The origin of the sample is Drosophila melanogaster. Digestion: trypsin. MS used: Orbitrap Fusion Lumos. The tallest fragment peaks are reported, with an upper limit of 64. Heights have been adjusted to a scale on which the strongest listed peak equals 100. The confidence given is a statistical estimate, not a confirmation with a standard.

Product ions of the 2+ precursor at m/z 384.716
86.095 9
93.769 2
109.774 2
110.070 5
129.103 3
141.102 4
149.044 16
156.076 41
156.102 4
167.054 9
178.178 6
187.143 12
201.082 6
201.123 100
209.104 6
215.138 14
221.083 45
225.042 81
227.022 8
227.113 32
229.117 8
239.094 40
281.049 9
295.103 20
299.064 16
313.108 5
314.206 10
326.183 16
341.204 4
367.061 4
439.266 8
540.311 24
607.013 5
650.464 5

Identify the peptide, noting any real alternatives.
1) DITLVAH	0.99

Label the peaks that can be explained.
a2 201.123, y1 156.076, y2 227.113, y5 540.311, y3 326.183, internal-IT 215.138, internal-IT-28 187.143, internal-TLV 314.206, imm L/I 86.095, y4 439.266, b2 229.117, y2-18 209.104, imm H 110.070

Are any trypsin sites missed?
Count: 0.

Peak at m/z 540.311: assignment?
At m/z 540.311 the ion is y5, which denotes the last 5 residues (TLVAH), charge 1+.

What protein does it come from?
Pyruvate dehydrogenase E1 component subunit beta, mitochondrial (Pdhb, Q7K5K3), residues 232 to 238.

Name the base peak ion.
mz=201.123; ion=a2; description=the first 2 residues (DI), charge 1+, minus CO